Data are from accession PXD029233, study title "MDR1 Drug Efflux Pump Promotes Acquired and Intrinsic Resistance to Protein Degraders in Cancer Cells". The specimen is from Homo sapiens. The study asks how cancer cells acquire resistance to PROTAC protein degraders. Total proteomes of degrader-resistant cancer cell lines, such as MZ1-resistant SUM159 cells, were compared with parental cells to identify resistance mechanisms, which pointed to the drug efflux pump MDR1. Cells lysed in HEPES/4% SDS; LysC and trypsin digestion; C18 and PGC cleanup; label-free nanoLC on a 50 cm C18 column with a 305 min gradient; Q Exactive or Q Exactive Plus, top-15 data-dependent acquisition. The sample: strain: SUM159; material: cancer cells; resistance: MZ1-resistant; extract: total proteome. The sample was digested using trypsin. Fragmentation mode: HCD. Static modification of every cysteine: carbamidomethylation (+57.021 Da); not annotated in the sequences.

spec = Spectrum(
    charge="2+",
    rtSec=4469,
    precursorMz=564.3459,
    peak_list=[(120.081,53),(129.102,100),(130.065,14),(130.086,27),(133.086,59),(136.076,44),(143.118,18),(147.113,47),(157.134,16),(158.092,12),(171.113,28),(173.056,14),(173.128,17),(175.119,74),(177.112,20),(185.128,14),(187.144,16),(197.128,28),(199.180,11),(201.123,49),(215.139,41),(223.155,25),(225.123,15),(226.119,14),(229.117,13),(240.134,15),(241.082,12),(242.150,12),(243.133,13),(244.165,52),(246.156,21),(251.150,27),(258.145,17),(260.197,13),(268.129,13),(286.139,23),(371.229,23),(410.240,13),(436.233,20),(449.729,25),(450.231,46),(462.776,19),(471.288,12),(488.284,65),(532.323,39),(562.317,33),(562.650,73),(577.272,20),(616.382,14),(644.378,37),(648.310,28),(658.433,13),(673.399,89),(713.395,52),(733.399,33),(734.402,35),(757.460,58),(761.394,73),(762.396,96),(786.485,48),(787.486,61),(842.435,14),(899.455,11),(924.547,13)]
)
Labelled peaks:
* 147.113 = y1+ +K
* 488.284 = y4+ +NIN
* 644.378 = y5+ +R
* 757.460 = y6+ +I
* 371.229 = b3+ +[Carbamyl]-IIT
* 130.086 = y1-NH3+
* 129.102 = a1+
Possible sequences:
#1 [Carbamyl]-IITIRNINK	60%
#2 EIKILENLR	10%
#3 something unlisted	30%